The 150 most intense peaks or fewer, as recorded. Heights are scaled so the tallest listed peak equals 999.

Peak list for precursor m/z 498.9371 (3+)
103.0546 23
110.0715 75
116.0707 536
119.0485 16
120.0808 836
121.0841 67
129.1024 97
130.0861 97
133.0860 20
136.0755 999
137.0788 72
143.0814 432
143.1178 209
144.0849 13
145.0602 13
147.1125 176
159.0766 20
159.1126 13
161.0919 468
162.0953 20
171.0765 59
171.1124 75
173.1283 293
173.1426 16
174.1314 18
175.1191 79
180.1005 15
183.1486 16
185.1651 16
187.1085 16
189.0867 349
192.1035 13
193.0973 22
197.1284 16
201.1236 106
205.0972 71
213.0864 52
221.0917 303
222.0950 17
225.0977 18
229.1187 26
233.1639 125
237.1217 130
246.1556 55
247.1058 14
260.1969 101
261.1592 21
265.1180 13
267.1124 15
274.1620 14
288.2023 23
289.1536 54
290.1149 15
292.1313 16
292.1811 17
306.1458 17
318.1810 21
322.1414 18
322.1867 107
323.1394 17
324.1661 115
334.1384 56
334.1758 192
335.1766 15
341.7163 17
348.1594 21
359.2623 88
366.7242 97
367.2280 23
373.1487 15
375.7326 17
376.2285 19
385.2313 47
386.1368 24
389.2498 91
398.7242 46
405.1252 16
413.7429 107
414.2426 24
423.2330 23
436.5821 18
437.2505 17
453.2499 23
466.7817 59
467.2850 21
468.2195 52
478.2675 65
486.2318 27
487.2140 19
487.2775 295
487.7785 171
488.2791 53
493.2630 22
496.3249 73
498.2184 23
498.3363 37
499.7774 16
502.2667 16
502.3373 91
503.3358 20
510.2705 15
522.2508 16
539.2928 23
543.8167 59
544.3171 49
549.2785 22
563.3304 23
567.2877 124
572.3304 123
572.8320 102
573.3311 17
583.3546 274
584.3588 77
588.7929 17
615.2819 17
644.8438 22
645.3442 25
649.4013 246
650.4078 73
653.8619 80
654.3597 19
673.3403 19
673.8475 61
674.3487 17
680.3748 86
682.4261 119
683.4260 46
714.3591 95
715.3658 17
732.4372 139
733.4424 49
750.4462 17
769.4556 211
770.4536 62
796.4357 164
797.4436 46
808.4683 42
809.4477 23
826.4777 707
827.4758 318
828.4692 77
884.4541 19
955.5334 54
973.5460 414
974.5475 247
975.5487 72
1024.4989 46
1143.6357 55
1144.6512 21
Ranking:
* STYGLFGSVSHVLK (prob. 99%)
Formula: C69H107N17O20 | Calculated monoisotopic mass: 1493.7878 Da | Intensity explained: 68% | Backbone bonds with an ion: 12 of 13 | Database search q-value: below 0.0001 | Organism: Nezara viridula
Fragment ions:
mz,ion
110.0715,imm H
120.0808,imm F
121.0841,imm F M+1
129.1024,y1-H2O
130.0861,y1-NH3
136.0755,imm Y
137.0788,imm Y M+1
143.1178,int. GL-CO
145.0602,int. GS
147.1125,y1
159.1126,int. SV-CO
161.0919,a2
162.0953,a2 M+1
171.0765,b2-H2O
171.1124,int. GL
187.1085,int. SV
189.0867,b2
193.0973,int. YG-CO
205.0972,int. FG
221.0917,int. YG
222.0950,int. YG M+1
225.0977,int. SH
233.1639,int. LF-CO
237.1217,int. TY-CO
247.1058,int. TY-H2O
260.1969,y2
261.1592,int. LF
265.1180,int. TY
292.1313,int. FGS
292.1811,y5 2+
318.1810,int. GLF
322.1414,int. TYG
324.1661,int. VSH
334.1384,b3-H2O
334.1758,int. YGL
335.1766,int. YGL M+1
341.7163,y6 2+
359.2623,y3
376.2285,y7-H2O 2+
385.2313,y7 2+
413.7429,y8 2+
414.2426,y8 2+ M+1
423.2330,int. VSHV
437.2505,int. SHVL
478.2675,y9-H2O 2+
487.2775,y9 2+
487.7785,y9 2+ M+1
488.2791,y9 2+ M+2
493.2630,precursor-NH3 3+
496.3249,y4
522.2508,b5
543.8167,y10 2+
544.3171,y10 2+ M+1
563.3304,y11-H2O 2+
572.3304,y11 2+
572.8320,y11 2+ M+1
573.3311,y11 2+ M+2
583.3546,y5
584.3588,y5 M+1
645.3442,y12-NH3 2+
653.8619,y12 2+
654.3597,y12 2+ M+1
682.4261,y6
683.4260,y6 M+1
769.4556,y7
770.4536,y7 M+1
808.4683,y8-H2O
809.4477,y8-NH3
826.4777,y8
827.4758,y8 M+1
955.5334,y9-H2O
973.5460,y9
974.5475,y9 M+1
975.5487,y9 M+2

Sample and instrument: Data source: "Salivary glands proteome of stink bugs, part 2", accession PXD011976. The biological source of the sample is Nezara viridula. Salivary glands from four mature females dissected, crushed and sonicated in extraction buffer; reduced, alkylated, cleaned up with a 2D Clean-Up Kit, digested in solution with trypsin; LC-MS/MS on Q Exactive Plus, positive ion mode. Experimental condition: material: salivary glands; sex and stage: mature female; extract: soluble protein extract, trypsin digest. The digest was prepared with trypsin. Measured on Q Exactive Plus.